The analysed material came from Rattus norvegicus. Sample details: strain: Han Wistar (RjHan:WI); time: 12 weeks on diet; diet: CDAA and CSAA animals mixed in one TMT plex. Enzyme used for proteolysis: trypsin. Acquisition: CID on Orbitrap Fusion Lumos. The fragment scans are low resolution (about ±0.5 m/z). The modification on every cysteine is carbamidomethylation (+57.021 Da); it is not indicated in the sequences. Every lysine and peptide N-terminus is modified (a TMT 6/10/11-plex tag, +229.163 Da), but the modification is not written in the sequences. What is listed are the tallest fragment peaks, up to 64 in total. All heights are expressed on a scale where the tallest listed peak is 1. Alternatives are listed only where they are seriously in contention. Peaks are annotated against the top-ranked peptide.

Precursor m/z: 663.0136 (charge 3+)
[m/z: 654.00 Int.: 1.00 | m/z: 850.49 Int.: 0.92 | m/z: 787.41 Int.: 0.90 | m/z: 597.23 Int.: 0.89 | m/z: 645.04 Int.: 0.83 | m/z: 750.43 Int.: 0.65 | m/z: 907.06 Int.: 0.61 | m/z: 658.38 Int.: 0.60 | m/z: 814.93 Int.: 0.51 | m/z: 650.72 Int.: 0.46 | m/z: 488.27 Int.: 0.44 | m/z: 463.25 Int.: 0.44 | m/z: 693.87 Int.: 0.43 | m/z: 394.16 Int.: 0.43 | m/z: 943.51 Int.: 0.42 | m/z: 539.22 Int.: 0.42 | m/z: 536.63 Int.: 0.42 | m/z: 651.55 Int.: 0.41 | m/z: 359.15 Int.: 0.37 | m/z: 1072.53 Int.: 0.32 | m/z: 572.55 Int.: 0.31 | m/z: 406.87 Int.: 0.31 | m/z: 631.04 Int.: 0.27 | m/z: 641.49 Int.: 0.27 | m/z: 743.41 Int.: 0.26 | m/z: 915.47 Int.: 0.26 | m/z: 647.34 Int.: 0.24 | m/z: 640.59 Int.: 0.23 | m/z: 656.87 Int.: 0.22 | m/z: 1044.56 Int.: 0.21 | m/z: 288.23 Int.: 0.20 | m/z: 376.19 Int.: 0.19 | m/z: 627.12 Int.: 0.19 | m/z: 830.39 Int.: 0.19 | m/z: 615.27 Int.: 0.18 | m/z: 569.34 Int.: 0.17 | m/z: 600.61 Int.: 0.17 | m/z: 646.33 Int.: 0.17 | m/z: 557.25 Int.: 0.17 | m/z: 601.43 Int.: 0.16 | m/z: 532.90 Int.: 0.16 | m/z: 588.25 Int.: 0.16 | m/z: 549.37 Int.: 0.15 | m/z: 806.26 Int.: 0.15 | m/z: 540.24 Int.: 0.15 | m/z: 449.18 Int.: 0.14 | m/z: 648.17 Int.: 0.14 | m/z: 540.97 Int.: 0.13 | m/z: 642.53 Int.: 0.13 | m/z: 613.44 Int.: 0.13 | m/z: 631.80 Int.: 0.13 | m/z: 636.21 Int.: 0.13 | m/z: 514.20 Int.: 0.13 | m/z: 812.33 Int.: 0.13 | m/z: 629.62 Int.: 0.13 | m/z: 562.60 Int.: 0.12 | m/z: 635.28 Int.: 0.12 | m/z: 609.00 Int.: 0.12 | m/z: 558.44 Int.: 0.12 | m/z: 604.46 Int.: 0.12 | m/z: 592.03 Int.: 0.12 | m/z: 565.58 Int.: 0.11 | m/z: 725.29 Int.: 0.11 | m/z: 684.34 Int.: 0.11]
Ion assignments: y2 at 288.23; y3 at 359.15; y4 at 488.27; y6 at 658.38; y7 at 787.41; y7^2 at 394.16; y8 at 915.47; y9 at 1044.56; b3 at 615.27; b4 at 743.41; b5 at 830.39; b6 at 943.51; b7 at 1072.53; b7^2 at 536.63; b10^2 at 693.87; b11^2 at 750.43; b12^2 at 814.93; b13^2 at 850.49; b14^2 at 907.06; b8-18^2 at 592.03
Top candidate: QEQQSLEQEGLEALR
ID confidence: very strong, 99%
Could also be: nothing close
PTMs: only the fixed ones
Calculated monoisotopic mass: 1986.0221 Da
Error: -1.6 ppm
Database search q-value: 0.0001
From protein: Secernin-2 (Scrn2, Q6AYR8)
Protein positions: 379-393
Organism: Rattus norvegicus
Measured neutral mass: 1986.019 Da